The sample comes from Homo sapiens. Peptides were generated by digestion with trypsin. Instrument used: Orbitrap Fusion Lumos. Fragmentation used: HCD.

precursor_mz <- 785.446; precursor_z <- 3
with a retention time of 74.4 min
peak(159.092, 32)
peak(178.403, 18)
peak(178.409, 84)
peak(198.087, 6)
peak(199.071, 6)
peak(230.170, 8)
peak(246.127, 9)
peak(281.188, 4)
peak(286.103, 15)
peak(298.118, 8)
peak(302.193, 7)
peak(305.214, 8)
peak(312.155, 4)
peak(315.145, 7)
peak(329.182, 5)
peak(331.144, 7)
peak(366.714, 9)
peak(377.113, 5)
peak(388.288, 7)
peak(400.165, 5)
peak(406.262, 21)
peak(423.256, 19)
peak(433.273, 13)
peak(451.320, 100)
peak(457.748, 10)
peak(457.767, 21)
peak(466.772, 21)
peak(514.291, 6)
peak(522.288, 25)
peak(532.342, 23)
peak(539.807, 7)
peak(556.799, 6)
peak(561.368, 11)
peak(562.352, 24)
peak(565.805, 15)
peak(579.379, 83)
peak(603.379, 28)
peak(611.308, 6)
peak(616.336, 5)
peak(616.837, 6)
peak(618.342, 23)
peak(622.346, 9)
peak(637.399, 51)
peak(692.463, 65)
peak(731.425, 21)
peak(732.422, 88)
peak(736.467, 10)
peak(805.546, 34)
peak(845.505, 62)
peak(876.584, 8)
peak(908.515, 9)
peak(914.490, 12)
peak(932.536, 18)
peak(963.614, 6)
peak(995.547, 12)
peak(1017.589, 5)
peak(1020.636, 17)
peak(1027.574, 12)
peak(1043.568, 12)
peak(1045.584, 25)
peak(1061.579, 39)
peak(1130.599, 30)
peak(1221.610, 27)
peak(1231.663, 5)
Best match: [TMTpro]-QVAELSEC[Carbamidomethyl]IGSALIQK[TMTpro], 0.99
PTMs: a TMTpro tag on the N-terminus, carbamidomethylation on C8 and a TMTpro tag on K16; Calculated mass: 2353.3172 Da; Explained intensity: 53%; Bonds covered: 15 of 15; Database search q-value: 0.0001; Taxon: Homo sapiens; Neutral mass: 2353.316 Da
Peak assignments:
451.320: y1
732.422: b4
579.379: y2
692.463: y3
845.505: b5
1061.579: b7
805.546: y4
603.379: b3
1221.610: b8
562.352: y2-NH3
532.342: b2
932.536: b6
1020.636: y7
433.273: b1
1043.568: b7-H2O
561.368: y2-H2O
305.214: cleaved tag
876.584: y5
331.144: internal C[Carbamidomethyl]IG
963.614: y6
329.182: internal IGSA
377.113: internal SEC[Carbamidomethyl]
Likely co-fragmented peptide: [TMTpro]-TPDINSLWQSGDVWK[TMTpro] (3+), giving b3 618.342, y2 637.399, b4 731.425, y3 736.467, y5 908.515, y6 995.547, b7 1045.584, b8 1231.663